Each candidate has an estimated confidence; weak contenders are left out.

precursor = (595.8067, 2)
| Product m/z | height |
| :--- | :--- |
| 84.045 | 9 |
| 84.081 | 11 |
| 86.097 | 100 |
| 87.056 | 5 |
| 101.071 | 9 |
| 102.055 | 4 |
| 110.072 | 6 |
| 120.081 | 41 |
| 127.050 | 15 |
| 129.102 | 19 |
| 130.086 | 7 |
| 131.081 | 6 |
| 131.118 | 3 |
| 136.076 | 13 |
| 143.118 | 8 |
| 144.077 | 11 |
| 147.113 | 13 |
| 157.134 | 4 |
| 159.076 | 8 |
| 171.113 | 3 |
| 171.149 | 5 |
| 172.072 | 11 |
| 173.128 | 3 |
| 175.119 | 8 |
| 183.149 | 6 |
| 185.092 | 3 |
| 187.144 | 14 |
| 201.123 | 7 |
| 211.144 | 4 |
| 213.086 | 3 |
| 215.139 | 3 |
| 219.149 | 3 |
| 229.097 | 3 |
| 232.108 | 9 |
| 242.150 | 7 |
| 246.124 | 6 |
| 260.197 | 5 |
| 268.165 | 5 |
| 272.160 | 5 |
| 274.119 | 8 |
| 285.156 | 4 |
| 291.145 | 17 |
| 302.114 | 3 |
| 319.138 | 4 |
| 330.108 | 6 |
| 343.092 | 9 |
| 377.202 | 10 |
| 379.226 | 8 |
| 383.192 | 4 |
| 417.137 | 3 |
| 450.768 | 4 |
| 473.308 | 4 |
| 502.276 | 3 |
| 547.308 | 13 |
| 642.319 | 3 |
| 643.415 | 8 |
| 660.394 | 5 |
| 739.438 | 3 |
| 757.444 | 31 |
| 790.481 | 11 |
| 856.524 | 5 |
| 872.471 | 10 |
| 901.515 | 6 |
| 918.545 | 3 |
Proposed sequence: [Carbamidomethyl]-NFDPLGLTEK (confidence 85%)
PTMs: carbamidomethylation on the N-terminus
Elemental formula: C53H83N13O18
Share of listed intensity explained: 67%
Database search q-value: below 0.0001
Peak labels: 84.045 = imm(E-18), 84.081 = imm(K-17), 86.097 = imm(L/I), 87.056 = imm(N), 102.055 = imm(E), 120.081 = imm(F), 129.102 = y_1-18, 130.086 = y_1-17, 143.118 = int LG-28, 144.077 = a_1, 147.113 = y_1, 171.113 = int LG, 172.072 = b_1, 183.149 = int PL-28, 185.092 = int DP-28, 187.144 = int LT-28, 211.144 = int PL, 213.086 = int DP, 215.139 = int LT, 268.165 = int PLG, 272.160 = int GLT, 291.145 = a_2, 302.114 = b_2-17, 319.138 = b_2, 377.202 = y_3, 379.226 = y_7(2+), 383.192 = int DPLG, 417.137 = b_3-17, 547.308 = y_5, 660.394 = y_6, 739.438 = y_7-18, 757.444 = y_7, 872.471 = y_8

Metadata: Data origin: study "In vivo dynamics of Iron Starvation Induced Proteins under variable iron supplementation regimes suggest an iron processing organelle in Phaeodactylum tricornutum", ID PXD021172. The sample comes from Phaeodactylum tricornutum. Experimental condition: material: cells. Protease used: trypsin. MS instrument: Q Exactive Plus.